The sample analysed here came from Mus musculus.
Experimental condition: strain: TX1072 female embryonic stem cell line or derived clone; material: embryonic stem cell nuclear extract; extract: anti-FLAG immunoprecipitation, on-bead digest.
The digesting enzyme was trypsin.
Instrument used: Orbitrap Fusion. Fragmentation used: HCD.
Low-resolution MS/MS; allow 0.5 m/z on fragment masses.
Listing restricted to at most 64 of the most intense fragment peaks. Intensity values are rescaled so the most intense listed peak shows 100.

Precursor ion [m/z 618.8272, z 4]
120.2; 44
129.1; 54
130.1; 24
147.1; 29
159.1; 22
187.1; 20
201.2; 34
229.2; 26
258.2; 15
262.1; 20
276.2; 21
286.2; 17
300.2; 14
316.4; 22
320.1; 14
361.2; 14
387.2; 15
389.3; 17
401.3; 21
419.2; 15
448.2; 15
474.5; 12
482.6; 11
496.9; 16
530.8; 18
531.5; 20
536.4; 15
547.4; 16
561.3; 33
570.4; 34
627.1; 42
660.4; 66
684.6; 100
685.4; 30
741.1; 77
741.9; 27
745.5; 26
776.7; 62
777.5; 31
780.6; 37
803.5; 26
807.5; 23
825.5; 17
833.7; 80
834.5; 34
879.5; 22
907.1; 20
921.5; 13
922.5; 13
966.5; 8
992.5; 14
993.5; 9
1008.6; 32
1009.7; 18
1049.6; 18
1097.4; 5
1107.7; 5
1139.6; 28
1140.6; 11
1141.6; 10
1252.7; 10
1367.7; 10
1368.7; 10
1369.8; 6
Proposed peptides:
#1 LKGFDVFNALDLMENKTFLEK [0.99]
Chemical formula: C114H178N26O33S
Calculated mass: 2471.2770 Da
Precursor error: +1.1 ppm
Intensity explained: 58%
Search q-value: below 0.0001
Protein: Glycylpeptide N-tetradecanoyltransferase 2 (Nmt2, O70311)
Location: 477-497
Species: Mus musculus
Neutral mass: 2471.280 Da
Order not fixed by the main ion series: L1-D5, N15-T17
Ions assigned:
120.2; 44 "imm F"
129.1; 54 "y1-H2O"
130.1; 24 "n/a"
147.1; 29 "y1"
159.1; 22 "n/a"
187.1; 20 "n/a"
201.2; 34 "n/a"
229.2; 26 "n/a"
258.2; 15 "y2-H2O"
262.1; 20 "n/a"
276.2; 21 "y2"
286.2; 17 "n/a"
300.2; 14 "n/a"
316.4; 22 "n/a"
320.1; 14 "n/a"
361.2; 14 "n/a"
387.2; 15 "n/a"
389.3; 17 "y3"
401.3; 21 "n/a"
419.2; 15 "n/a"
448.2; 15 "n/a"
474.5; 12 "n/a"
482.6; 11 "n/a"
496.9; 16 "b9(2+)"
530.8; 18 "n/a"
531.5; 20 "n/a"
536.4; 15 "y4"
547.4; 16 "n/a"
561.3; 33 "b5"
570.4; 34 "y9(2+)"
627.1; 42 "y10(2+)"
660.4; 66 "b6"
684.6; 100 "y11(2+)"
685.4; 30 "n/a"
741.1; 77 "y12(2+)"
741.9; 27 "n/a"
745.5; 26 "n/a"
776.7; 62 "y13(2+)"
777.5; 31 "n/a"
780.6; 37 "n/a"
803.5; 26 "n/a"
807.5; 23 "b7"
825.5; 17 "n/a"
833.7; 80 "y14(2+)"
834.5; 34 "n/a"
879.5; 22 "y7"
907.1; 20 "y15(2+)"
921.5; 13 "b8"
922.5; 13 "n/a"
966.5; 8 "n/a"
992.5; 14 "b9"
993.5; 9 "b9 isotope"
1008.6; 32 "y8"
1009.7; 18 "y8 isotope"
1049.6; 18 "n/a"
1097.4; 5 "n/a"
1107.7; 5 "n/a"
1139.6; 28 "y9"
1140.6; 11 "y9 isotope"
1141.6; 10 "n/a"
1252.7; 10 "y10"
1367.7; 10 "y11"
1368.7; 10 "y11 isotope"
1369.8; 6 "n/a"